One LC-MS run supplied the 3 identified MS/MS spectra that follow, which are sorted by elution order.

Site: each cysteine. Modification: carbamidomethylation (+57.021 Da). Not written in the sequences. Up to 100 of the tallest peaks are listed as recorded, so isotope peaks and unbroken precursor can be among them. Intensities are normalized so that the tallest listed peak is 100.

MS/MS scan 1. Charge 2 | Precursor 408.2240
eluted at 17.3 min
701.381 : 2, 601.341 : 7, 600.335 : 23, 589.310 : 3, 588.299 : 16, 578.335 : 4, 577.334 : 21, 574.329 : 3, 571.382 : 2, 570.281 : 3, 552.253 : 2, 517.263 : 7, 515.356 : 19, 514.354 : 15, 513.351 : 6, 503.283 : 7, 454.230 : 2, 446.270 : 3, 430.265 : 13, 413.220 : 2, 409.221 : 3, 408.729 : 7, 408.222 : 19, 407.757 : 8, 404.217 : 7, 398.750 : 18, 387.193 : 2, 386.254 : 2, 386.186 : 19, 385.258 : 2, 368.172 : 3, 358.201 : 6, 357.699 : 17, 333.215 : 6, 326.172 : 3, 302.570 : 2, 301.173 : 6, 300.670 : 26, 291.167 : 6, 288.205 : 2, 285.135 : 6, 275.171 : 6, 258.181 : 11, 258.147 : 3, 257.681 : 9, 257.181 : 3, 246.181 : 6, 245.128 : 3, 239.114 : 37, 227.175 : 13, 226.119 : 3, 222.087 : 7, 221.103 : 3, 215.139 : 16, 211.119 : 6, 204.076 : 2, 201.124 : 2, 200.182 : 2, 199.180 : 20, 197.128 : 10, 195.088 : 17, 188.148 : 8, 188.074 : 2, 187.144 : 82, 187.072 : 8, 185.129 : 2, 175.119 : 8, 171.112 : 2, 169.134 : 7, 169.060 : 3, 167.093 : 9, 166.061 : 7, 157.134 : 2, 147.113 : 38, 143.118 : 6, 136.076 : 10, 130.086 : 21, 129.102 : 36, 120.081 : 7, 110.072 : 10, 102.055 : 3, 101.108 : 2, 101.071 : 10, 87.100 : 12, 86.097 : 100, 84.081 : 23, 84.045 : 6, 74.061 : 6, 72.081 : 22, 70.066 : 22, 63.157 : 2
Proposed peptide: THFPSVK (0.99)
Backbone bonds with an ion: 6 of 6
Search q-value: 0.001
Neutral mass: 814.433 Da
Peaks accounted for: 147.113: y1; 246.181: y2; 333.215: y3; 430.265: y4; 577.334: y5; 357.699: y6++; 239.114: b2; 386.186: b3; 129.102: y1-H2O; 130.086: y1-NH3; 221.103: b2-H2O; 368.172: b3-H2O; 552.253: b5-H2O; 74.061: a1; 211.119: a2; 408.222: precursor++; 70.066: immonium P; 72.081: immonium V; 84.081: immonium K-NH3; 101.108: immonium K; 110.072: immonium H; 120.081: immonium F; 358.201: y6++ iso1; 387.193: b3 iso1; 578.335: y5 iso1

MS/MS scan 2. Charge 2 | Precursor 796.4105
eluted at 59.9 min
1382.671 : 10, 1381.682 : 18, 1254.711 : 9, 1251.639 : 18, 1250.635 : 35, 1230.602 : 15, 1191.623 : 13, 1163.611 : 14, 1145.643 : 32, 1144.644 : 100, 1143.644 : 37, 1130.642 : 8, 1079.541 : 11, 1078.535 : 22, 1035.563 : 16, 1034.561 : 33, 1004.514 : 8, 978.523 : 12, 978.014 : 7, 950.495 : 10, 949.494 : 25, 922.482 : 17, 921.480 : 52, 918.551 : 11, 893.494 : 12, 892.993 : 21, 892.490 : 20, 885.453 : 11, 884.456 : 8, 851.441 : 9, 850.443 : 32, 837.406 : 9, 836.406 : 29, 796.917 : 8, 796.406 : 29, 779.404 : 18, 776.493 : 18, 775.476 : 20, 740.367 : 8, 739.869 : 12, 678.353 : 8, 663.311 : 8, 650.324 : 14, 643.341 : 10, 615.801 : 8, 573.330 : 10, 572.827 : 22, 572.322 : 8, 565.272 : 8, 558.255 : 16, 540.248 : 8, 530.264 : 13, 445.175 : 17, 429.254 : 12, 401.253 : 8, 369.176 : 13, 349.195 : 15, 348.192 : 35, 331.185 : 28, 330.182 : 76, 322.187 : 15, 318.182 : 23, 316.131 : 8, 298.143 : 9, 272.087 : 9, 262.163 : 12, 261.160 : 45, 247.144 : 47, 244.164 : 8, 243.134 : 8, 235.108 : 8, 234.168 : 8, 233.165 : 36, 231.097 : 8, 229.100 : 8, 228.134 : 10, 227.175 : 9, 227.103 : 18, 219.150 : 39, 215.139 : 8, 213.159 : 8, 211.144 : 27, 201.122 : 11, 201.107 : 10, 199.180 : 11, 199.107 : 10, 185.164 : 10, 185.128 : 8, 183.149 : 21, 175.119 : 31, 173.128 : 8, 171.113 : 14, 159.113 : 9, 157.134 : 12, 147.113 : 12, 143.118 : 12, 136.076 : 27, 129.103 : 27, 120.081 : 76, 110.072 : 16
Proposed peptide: LPMSEIAATINEFR (0.99)
Backbone bonds with an ion: 12 of 13
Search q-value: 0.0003
Neutral mass: 1590.806 Da
Peaks accounted for: 175.119: y1; 322.187: y2; 565.272: y4; 678.353: y5; 779.404: y6; 850.443: y7; 921.480: y8; 1034.561: y9; 1163.611: y10; 1250.635: y11; 1381.682: y12; 739.869: y13++; 211.144: b2; 558.255: b5; 540.248: b5-H2O; 183.149: a2; 530.264: a5; 796.406: precursor++; 316.131: int. PMS; 445.175: int. PMSE; 120.081: immonium F; 740.367: y13++ iso1; 851.441: y7 iso1; 922.482: y8 iso1; 1035.563: y9 iso1; 1251.639: y11 iso1

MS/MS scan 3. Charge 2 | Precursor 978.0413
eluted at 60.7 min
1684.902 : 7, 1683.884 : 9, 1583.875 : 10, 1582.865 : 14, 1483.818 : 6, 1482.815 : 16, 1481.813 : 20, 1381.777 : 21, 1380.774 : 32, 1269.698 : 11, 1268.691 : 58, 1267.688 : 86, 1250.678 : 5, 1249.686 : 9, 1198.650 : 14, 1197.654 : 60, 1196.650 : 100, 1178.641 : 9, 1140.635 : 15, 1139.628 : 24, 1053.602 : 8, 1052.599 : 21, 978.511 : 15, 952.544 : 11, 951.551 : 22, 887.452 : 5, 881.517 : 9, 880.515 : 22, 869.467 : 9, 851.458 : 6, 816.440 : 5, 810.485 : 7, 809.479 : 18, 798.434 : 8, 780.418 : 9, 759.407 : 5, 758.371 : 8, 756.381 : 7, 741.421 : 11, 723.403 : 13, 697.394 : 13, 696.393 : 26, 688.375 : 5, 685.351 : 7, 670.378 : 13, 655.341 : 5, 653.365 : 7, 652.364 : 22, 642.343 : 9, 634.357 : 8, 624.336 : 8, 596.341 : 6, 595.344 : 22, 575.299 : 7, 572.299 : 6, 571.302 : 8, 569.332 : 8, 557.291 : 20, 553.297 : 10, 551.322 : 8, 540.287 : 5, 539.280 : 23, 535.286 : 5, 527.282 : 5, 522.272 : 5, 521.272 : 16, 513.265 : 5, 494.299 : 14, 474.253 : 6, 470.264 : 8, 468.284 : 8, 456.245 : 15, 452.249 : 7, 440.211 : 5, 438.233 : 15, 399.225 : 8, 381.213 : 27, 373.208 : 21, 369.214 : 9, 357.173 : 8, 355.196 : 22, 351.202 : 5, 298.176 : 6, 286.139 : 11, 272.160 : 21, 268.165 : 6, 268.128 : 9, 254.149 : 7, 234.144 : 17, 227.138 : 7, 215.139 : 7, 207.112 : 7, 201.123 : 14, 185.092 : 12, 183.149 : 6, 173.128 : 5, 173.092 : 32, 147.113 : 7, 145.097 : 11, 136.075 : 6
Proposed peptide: TAVTTTLAGSTAALTTLFSK (0.99)
Backbone bonds with an ion: 18 of 19
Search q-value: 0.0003
Neutral mass: 1954.068 Da
Peaks accounted for: 147.113: y1; 234.144: y2; 381.213: y3; 494.299: y4; 595.344: y5; 696.393: y6; 809.479: y7; 880.515: y8; 951.551: y9; 1052.599: y10; 1139.628: y11; 1196.650: y12; 1267.688: y13; 1380.774: y14; 1481.813: y15; 741.421: y15++; 1582.865: y16; 173.092: b2; 272.160: b3; 373.208: b4; 474.253: b5; 575.299: b6; 816.440: b9; 1178.641: y12-H2O; 1249.686: y13-H2O; 254.149: b3-H2O; 355.196: b4-H2O; 456.245: b5-H2O; 557.291: b6-H2O; 670.378: b7-H2O; 798.434: b9-H2O; 145.097: a2; 173.128: int. VT-CO; 201.123: int. VT; 215.139: int. TL; 697.394: y6 iso1; 810.485: y7 iso1; 881.517: y8 iso1; 1053.602: y10 iso1; 1140.635: y11 iso1; 1197.654: y12 iso1; 1198.650: y12 iso2; 1268.691: y13 iso1; 1269.698: y13 iso2; 1381.777: y14 iso1; 1482.815: y15 iso1; 1483.818: y15 iso2; 1583.875: y16 iso1

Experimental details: For digestion, trypsin was used. Mass spectrometer used: Q Exactive HF.